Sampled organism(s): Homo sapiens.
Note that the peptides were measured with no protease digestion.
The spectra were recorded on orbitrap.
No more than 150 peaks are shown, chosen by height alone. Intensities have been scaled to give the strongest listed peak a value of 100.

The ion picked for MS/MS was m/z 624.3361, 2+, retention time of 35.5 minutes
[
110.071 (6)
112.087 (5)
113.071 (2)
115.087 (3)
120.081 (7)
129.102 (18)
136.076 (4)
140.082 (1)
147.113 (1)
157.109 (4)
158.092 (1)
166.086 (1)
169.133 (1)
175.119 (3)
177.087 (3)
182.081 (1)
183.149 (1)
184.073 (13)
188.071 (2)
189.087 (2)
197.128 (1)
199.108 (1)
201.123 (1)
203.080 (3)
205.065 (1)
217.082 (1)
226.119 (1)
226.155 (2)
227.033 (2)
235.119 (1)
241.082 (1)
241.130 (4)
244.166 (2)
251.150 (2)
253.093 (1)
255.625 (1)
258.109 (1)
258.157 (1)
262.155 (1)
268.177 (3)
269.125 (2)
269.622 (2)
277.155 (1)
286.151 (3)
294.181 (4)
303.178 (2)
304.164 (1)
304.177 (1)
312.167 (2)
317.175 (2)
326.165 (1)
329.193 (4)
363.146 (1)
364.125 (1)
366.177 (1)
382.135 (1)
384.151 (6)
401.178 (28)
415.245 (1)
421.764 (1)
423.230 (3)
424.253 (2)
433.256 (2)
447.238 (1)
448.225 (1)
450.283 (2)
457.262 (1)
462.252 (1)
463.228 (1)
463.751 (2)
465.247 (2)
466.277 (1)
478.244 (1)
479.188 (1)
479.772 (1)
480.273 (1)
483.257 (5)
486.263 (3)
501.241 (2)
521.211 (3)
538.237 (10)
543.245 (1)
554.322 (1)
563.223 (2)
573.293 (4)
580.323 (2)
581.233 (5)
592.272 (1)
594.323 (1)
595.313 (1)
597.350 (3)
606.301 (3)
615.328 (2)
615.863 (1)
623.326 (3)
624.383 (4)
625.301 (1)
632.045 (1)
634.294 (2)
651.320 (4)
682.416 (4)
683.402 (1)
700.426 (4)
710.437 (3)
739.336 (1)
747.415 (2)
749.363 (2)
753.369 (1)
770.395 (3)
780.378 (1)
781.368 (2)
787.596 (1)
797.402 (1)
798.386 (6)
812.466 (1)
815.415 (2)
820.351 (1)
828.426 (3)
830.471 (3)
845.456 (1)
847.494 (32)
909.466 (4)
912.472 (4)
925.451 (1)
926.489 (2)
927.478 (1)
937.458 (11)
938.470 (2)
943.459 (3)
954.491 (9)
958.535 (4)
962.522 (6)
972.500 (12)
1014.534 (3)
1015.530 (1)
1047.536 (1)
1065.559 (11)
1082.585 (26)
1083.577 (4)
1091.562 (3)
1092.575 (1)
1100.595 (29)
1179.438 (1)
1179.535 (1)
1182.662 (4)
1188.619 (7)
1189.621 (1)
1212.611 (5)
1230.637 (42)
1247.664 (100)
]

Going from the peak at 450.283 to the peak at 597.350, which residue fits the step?
The interval measures 147.067 and matches phenylalanine (F), residue mass 147.068.

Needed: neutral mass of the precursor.
1246.658 Da, the result of (m/z minus 1.00728) times 2.

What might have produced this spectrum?
REDHLFRKF
Confidence: almost certain

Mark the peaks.
110.071 → immonium H
112.087 → immonium R-NH3
120.081 → immonium F
166.086 → y1
258.157 → a2
269.125 → b2-NH3
269.622 → b4^2
277.155 → y2-NH3
286.151 → b2
294.181 → y2
326.165 → b5^2
364.125 → int EDH-H2O
366.177 → int DHL
382.135 → int EDH
384.151 → b3-NH3
401.178 → b3
424.253 → y6^2
433.256 → y3-NH3
450.283 → y3
521.211 → b4-NH3
538.237 → b4
554.322 → int HLFR
580.323 → y4-NH3
597.350 → y4
615.328 → prec-H2O^2
623.326 → a5
634.294 → b5-NH3
651.320 → b5
710.437 → y5
770.395 → a6
780.378 → b6-H2O
781.368 → b6-NH3
798.386 → b6
830.471 → y6-NH3
847.494 → y6
937.458 → b7-NH3
954.491 → b7
962.522 → y7
1065.559 → b8-NH3
1082.585 → b8
1091.562 → y8
1247.664 → prec